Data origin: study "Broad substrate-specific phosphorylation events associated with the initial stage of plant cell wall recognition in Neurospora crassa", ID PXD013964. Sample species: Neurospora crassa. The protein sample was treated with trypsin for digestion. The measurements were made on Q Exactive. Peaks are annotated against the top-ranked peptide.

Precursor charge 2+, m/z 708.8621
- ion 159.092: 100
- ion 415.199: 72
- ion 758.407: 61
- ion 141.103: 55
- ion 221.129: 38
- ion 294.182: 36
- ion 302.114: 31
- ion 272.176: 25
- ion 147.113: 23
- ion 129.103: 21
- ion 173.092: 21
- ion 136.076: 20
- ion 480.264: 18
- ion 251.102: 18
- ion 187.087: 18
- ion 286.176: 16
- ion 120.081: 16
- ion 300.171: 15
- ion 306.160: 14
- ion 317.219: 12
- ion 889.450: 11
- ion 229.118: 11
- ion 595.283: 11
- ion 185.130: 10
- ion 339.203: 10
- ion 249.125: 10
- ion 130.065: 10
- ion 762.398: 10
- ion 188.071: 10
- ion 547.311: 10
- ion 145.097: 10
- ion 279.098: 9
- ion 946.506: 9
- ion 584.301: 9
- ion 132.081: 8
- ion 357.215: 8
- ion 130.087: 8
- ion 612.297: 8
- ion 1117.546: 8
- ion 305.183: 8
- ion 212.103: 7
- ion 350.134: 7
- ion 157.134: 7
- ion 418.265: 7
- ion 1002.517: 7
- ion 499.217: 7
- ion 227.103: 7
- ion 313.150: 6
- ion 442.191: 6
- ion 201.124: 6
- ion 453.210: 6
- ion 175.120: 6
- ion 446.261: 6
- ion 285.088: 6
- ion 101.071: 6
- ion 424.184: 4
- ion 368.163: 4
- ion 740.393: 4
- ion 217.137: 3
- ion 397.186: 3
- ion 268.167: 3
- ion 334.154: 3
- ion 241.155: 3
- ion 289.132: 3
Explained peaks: y1 +K at 147.113, y3 +GI at 317.219, y4 +E at 446.261, y5 +T at 547.311, y7 +PN at 758.407, y8 +M at 889.450, y10 +DL at 1117.546, b2 +IW at 300.171, b3 +D at 415.199, y1-18 at 129.103, y1-17 at 130.087, y7-18 at 740.393, b3-18 at 397.186, a2 at 272.176, int(PNT) at 313.150, int(PNTE) at 442.191, int(PNTEG) at 499.217, int(PNTEGI) at 612.297, W immonium at 159.092
ID: IWDLMPNTEGIK 99%
Calculated monoisotopic mass: 1415.7119 Da
Explained intensity: 43%
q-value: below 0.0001
Residues the ladder does not order: I1-W2, P6-N7, G10-I11